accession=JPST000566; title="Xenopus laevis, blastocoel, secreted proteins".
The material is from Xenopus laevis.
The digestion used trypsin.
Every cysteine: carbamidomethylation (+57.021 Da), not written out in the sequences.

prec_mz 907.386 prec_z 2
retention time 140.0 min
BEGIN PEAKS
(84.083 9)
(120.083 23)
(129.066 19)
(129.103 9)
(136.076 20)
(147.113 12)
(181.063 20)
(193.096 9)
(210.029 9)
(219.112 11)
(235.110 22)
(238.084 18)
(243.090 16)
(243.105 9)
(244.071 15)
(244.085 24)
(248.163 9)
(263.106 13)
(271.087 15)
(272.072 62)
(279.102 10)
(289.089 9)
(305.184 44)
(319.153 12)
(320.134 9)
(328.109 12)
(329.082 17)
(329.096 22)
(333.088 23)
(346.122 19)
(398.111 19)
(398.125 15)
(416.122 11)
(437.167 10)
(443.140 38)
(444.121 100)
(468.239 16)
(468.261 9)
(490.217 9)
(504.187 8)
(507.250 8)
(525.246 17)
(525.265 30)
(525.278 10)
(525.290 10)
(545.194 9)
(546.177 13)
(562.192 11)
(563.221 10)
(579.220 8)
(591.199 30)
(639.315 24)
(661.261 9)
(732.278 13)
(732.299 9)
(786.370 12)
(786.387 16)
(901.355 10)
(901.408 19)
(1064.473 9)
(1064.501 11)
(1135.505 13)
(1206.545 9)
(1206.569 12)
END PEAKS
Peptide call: QCGDFAAYDFNGYGTK [firm, 99%]
Modifications: only the fixed ones; Intensity explained: 63%; Cleavages seen: 13 of 15; Neutral mass: 1812.757 Da; Order taken from the database: Q1-C2, D4-F5
Peak assignments:
ion	m/z
b4-NH3	444.12
b2-NH3	272.07
y3	305.18
b4-H2O	443.14
y5	525.27
b5-NH3	591.20
y6	639.32
CGD internal	333.09
imm F	120.08
b3-NH3	329.10
AY internal	235.11
imm Y	136.08
b3	346.12
y8	901.41
y4	468.24
b2-H2O	271.09
DF internal	263.11
y10	1135.51
b7-H2O	732.28
y7	786.37
y1	147.11
b3-H2O	328.11
FA internal	219.11
YD internal	279.10
y2	248.16
b6-H2O	661.26
imm K-NH3	84.08
y11	1206.55
y1-H2O	129.10
b2	289.09
y9	1064.47
y5-H2O	507.25